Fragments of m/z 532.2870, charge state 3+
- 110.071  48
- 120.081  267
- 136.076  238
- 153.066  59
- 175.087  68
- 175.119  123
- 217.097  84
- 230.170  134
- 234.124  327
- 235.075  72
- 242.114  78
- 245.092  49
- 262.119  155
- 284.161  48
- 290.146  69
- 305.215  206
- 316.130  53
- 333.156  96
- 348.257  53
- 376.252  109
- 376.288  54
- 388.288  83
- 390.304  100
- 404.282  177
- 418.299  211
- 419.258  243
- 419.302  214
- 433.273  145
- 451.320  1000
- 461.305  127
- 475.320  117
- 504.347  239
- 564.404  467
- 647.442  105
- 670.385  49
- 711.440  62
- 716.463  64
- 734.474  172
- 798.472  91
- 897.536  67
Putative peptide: NFATSLYSM[Oxidation]IK[TMTpro] - very strong, 99%
Modifications: oxidation on M9 and a TMTpro tag on K11
Elemental formula: C66[13C]7H116N14[15N]2O21S
Calculated mass: 1593.8397 Da
Explained intensity: 56%
From protein: Annexin A5 (Anxa5, P48036)
Protein's organism: Mus musculus
Residues whose order the peaks leave open: N1-F2, T4-Y7
Explained peaks: 120.081 F immonium | 136.076 Y immonium | 234.124 a2 | 235.075 internal SM[Oxidation] | 245.092 b2-NH3 | 262.119 b2 | 305.215 intact tag | 316.130 b3-NH3 | 333.156 b3 | 451.320 y1 | 564.404 y2 | 647.442 y3-CH4SO | 711.440 y3 | 734.474 y4-CH4SO | 798.472 y4 | 897.536 y5-CH4SO

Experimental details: The sample comes from Mus musculus. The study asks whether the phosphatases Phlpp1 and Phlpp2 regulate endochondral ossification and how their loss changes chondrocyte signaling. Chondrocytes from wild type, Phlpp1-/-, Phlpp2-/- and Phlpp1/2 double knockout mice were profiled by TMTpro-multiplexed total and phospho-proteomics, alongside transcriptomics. Sample details: material: chondrocytes; extract: total protein (unenriched); fraction: 08. The sample was digested using trypsin. MS used: Orbitrap Fusion Lumos.